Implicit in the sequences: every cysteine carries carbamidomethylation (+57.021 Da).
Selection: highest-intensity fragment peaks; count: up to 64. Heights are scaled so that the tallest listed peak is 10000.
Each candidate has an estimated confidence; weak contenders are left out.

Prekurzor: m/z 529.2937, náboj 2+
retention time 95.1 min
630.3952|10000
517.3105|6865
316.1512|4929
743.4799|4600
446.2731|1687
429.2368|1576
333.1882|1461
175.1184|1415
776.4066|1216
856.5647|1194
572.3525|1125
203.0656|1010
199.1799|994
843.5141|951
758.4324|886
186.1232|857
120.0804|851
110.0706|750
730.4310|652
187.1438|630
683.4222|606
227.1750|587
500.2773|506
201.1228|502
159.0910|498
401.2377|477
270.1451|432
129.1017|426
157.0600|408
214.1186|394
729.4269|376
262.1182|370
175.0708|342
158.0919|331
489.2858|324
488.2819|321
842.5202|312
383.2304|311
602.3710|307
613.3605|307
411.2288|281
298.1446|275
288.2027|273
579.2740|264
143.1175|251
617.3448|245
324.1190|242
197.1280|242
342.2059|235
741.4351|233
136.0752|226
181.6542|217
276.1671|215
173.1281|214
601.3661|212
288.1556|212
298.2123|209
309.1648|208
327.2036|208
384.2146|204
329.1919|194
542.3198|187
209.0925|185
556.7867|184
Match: ADLWGQVLR - 90%
Formula: C48H76N14O13 | Mass error: +1.2 ppm | Share of listed intensity explained: 8% | Species: Mycobacterium tuberculosis | Order taken from the database: A1-L3, G5-V7
Fragment annotation: y1-NH3 158.0919; immonium W 159.0910; y1 175.1184; y2 288.2027; y5 572.3525; y6 758.4324
Likely also present: SDLLIALGTR (2+), giving b2 203.0656; y2 276.1671; b3 316.1512; y3 333.1882; b4 429.2368; y4 446.2731; y5 517.3105; b5 542.3198; y6 630.3952; y7 743.4799; y8 856.5647

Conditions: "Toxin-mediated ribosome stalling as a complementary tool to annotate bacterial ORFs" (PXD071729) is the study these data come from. Species: Mycobacterium tuberculosis H37Rv. The proteins had been digested by trypsin. The peptides were measured on Orbitrap Eclipse.